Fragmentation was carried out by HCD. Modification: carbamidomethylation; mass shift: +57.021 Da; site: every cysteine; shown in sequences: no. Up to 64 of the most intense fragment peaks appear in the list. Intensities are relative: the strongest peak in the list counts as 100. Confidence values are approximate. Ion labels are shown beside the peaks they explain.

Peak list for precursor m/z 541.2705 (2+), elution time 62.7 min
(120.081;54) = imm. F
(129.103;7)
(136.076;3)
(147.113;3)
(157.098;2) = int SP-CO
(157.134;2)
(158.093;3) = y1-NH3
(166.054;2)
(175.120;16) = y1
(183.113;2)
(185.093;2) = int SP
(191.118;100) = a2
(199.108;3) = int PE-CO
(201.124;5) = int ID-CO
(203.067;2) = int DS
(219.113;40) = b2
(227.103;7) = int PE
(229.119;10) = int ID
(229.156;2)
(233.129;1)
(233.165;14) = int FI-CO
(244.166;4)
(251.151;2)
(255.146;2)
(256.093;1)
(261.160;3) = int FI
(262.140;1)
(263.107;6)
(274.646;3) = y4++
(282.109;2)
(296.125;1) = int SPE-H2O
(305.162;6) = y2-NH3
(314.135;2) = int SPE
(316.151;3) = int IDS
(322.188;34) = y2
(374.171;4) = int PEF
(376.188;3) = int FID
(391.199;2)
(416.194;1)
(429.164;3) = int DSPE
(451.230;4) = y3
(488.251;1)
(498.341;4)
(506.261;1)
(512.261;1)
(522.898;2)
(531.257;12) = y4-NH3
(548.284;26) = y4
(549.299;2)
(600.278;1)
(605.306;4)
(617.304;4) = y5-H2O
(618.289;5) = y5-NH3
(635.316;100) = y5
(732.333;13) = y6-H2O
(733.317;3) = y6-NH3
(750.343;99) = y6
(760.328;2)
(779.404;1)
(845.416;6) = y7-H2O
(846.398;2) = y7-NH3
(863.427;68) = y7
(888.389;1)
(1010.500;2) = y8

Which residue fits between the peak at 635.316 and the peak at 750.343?
Observed 115.027, residue mass 115.027, matched to aspartate (D).

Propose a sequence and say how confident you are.
AFIDSPEFR
Est. probability: 99%

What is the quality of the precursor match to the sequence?
Expected m/z 541.2693; deviation +2.3 ppm.

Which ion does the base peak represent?
m/z 635.316 is assigned as y5, that is, the last 5 residues (SPEFR), charge 1+.

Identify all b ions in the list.
b2.

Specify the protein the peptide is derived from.
Popeye domain-containing protein 1 (POPDC1, Q8NE79), residues 197 to 205.